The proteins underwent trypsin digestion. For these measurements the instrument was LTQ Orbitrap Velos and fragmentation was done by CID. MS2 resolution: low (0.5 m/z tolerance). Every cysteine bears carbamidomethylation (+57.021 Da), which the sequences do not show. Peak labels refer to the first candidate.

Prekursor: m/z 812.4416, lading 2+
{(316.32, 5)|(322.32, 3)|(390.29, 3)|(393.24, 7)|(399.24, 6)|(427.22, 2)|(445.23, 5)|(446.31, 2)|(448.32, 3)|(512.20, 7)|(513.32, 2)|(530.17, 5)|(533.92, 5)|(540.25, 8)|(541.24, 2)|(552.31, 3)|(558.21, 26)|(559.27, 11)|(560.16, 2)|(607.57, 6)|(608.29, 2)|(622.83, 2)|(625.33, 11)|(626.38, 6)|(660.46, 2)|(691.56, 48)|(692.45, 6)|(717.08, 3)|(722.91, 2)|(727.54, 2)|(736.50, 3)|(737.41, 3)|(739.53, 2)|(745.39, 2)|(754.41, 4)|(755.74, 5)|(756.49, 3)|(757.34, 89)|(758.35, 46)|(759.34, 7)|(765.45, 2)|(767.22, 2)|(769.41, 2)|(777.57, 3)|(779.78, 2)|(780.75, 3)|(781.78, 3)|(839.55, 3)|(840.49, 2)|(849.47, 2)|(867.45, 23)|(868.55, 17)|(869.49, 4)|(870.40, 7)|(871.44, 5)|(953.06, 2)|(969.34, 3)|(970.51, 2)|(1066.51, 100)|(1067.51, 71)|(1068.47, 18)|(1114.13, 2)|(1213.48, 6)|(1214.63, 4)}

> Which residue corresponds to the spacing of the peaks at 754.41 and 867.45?
The gap comes to 113.04. The residue that fits is leucine or isoleucine (L/I), residue mass 113.08.

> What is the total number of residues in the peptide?
15 residues long.

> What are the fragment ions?
y4 448.32
y7 757.34
y8 870.40
y10 1066.51
y13^2+ 691.56
b5 558.21
b7 754.41
b8 867.45
b4-18 393.24
b5-18 540.25
b8-18 849.47
a5 530.17
b5 isotope 559.27
y7 isotope 758.35
y10 isotope 1067.51

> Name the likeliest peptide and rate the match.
{"ELPAFPVIPPDSSVR": "99%"}

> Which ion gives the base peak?
m/z 1066.51 corresponds to y10, i.e. the last 10 residues (PVIPPDSSVR), charge 1+.

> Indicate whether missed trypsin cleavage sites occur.
No missed cleavages.

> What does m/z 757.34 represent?
The ion y7 accounts for m/z 757.34: the last 7 residues (PPDSSVR), charge 1+.